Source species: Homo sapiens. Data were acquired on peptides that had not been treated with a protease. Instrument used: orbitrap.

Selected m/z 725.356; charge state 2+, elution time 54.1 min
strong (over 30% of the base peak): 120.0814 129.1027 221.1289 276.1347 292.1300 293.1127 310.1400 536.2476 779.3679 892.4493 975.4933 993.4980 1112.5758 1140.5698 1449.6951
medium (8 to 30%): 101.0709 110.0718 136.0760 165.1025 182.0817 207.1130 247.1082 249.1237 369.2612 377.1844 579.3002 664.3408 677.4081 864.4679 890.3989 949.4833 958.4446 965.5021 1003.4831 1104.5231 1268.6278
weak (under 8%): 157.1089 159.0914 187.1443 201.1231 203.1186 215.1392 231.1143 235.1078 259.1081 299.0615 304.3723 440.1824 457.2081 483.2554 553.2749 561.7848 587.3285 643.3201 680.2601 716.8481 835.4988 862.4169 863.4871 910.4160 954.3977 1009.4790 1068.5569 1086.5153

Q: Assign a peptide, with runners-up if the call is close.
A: RTYDKDITFQY, probability 99%

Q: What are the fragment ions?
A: 101.0709 imm Q, 120.0814 imm F, 136.0760 imm Y, 182.0817 y1, 187.1443 int. IT-CO, 215.1392 int. IT, 221.1289 int. TF-CO, 231.1143 int. TF-H2O, 249.1237 int. TF, 276.1347 int. FQ, 292.1300 y2-H2O, 293.1127 y2-NH3, 310.1400 y2, 377.1844 int. TFQ, 440.1824 y3-NH3, 457.2081 y3, 536.2476 b4, 561.7848 b9-H2O^2+, 664.3408 b5, 716.8481 parent-NH3^2+, 779.3679 b6, 892.4493 b7, 965.5021 a8, 975.4933 b8-H2O, 993.4980 b8, 1112.5758 a9, 1140.5698 b9, 1268.6278 b10, 1449.6951 parent

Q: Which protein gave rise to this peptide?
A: Calcipressin-1 (RCAN1, P53805), residues 92 to 102.